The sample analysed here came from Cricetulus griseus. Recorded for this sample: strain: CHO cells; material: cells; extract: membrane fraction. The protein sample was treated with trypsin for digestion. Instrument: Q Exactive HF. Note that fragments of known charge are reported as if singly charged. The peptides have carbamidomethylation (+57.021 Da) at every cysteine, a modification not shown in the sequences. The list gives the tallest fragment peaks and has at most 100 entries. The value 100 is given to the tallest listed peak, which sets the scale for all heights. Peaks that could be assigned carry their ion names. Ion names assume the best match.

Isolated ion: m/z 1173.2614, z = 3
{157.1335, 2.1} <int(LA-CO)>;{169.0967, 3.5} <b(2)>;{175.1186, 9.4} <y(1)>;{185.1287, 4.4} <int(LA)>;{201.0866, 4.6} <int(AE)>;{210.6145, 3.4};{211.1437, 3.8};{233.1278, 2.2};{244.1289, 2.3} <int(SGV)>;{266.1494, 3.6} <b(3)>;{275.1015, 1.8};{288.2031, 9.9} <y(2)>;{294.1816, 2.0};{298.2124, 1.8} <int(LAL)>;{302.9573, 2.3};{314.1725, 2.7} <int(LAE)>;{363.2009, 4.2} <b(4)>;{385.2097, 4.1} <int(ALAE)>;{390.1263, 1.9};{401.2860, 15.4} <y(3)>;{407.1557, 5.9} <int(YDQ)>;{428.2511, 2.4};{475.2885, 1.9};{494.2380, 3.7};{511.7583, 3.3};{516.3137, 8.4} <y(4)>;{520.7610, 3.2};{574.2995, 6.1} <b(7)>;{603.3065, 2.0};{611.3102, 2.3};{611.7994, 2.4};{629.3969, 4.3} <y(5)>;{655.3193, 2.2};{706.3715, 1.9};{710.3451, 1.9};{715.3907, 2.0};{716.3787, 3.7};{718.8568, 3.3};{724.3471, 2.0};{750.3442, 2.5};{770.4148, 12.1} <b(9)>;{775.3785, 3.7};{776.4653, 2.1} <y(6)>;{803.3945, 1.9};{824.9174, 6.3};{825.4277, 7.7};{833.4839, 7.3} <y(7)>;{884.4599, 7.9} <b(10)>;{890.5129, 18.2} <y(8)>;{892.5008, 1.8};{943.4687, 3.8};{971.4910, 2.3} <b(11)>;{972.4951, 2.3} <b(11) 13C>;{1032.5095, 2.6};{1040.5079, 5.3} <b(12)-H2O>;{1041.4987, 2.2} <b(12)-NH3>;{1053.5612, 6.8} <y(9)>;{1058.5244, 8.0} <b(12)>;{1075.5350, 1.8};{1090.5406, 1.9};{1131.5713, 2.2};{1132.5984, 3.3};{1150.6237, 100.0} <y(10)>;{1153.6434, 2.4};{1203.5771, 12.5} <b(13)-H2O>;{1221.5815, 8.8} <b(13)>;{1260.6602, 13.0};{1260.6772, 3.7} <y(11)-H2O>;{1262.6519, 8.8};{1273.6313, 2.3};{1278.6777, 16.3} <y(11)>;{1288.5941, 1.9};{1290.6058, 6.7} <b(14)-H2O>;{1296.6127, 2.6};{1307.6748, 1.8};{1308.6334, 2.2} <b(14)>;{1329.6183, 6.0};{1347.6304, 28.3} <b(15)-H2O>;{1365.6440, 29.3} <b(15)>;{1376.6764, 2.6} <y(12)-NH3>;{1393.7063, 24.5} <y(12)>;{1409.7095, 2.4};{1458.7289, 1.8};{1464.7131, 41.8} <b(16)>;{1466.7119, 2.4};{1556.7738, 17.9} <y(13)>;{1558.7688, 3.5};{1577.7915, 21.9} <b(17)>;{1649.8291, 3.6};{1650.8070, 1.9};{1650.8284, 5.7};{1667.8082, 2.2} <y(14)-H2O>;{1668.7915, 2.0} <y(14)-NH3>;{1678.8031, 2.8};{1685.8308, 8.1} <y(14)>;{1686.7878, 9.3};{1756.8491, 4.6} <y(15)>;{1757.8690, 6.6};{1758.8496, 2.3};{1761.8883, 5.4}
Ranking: {"APPPPGGPVNSSYSGVLALAEYDQPYGGFLDILR": "almost certain, 98%"}
Modified residues: none; Formula: C162H241N39O49; Calculated mass: 3516.7565 Da; Mass error: +1.7 ppm; Bond coverage: 28 of 33; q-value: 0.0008